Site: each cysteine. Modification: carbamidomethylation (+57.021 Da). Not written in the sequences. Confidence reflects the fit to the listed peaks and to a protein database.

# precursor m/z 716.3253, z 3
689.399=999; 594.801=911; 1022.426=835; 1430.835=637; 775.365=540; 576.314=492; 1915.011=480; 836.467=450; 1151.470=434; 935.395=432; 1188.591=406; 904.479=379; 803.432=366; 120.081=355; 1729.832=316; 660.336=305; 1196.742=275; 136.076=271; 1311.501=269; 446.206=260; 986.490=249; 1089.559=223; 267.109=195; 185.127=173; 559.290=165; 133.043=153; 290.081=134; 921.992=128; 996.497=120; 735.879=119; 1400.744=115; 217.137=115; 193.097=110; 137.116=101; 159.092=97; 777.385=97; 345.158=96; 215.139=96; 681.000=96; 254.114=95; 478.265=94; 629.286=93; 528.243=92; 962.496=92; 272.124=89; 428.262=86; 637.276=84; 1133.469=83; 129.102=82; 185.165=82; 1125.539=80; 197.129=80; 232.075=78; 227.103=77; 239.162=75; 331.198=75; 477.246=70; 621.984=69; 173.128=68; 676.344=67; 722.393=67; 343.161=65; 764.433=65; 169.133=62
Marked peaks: 185.127 (y1), 345.158 (y2), 446.206 (y3), 559.290 (y4), 660.336 (y5), 775.365 (y6), 935.395 (y7), 1022.426 (y8), 1151.470 (y9), 1311.501 (y10), 267.109 (b2), 477.246 (b4), 576.314 (b5), 689.399 (b6), 836.467 (b7), 996.497 (b8), 1125.539 (b9), 1133.469 (y9-H2O), 197.129 (internal TL-H2O), 215.139 (internal TL), 227.103 (internal EP), 290.081 (internal CE), 120.081 (F immonium), 133.043 (C(cam) immonium)
Top hit: HEPLVLFCESCDTLTCR(+10.01)
Probability: 0.99
Lower-ranked matches: none close
Elemental formula: C83[13C]6H141N21[15N]4O30S3 | Calculated mass: 2145.9521 Da | Mass error: +0.9 ppm | Explained intensity: 49% | Backbone bonds with an ion: 14 of 16 | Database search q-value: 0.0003 | From protein: Transcription intermediary factor 1-beta (TRIM28, Q13263) | Residues: 214-230 | Organism: Homo sapiens | Stretches of unproven order: H1-E2, P3-L4

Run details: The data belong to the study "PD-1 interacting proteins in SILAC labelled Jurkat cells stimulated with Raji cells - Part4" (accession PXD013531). The sample was taken from Homo sapiens. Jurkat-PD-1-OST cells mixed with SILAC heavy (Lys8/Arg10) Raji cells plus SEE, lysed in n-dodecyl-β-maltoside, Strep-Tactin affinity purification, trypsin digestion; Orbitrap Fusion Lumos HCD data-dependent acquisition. The sample: strain: Jurkat T cells with heavy-labelled Raji B cells; material: PD-1-OST affinity-purified complexes from cell lysate; extract: Strep-Tactin affinity purification. The sample was digested using trypsin. Mass spectrometer used: Orbitrap Fusion Lumos. The peak lists were processed by MaxQuant, which moves fragments of known charge to their 1+ m/z.